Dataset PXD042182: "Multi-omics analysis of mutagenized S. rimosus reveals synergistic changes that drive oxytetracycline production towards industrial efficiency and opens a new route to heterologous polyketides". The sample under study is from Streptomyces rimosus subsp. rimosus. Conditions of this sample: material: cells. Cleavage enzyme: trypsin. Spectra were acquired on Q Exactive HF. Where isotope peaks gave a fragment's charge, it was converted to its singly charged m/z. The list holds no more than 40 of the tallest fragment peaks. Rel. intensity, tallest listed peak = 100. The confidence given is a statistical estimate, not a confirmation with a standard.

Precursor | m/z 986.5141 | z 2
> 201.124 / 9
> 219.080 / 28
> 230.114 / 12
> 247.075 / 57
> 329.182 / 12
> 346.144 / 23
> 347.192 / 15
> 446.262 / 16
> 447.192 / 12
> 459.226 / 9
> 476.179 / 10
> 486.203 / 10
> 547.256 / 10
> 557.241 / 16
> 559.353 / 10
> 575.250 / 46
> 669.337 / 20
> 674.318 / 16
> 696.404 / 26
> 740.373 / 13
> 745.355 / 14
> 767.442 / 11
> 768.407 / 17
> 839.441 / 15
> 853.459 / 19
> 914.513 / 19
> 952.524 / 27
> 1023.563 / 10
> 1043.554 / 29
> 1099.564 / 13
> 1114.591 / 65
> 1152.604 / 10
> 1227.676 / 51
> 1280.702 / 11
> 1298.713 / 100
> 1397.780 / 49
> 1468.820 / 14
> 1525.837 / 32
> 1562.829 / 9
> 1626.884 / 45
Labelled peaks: 201.12 is int VT | 219.08 is a2 | 230.11 is int TGA | 247.08 is b2 | 329.18 is y3-H2O | 346.14 is b3 | 347.19 is y3 | 446.26 is y4 | 447.19 is b4 | 486.20 is b5-H2O | 547.26 is a6 | 557.24 is b6-H2O | 575.25 is b6 | 674.32 is b7 | 696.40 is y6 | 745.36 is b8 | 767.44 is y7 | 914.51 is y8 | 1043.55 is y9 | 1114.59 is y10 | 1227.68 is y11 | 1280.70 is y12-H2O | 1298.71 is y12 | 1397.78 is y13 | 1468.82 is y14 | 1525.84 is y15 | 1626.88 is y16
Suggested sequence: DMVTGAVALAEFAHIVAEK
Certainty: 99%
Calculated mass: 1971.0135 Da
Bond coverage: 14 of 18
Neutral mass: 1971.014 Da
Order not shown by the fragments: D1-M2, H14-I15, A17-K19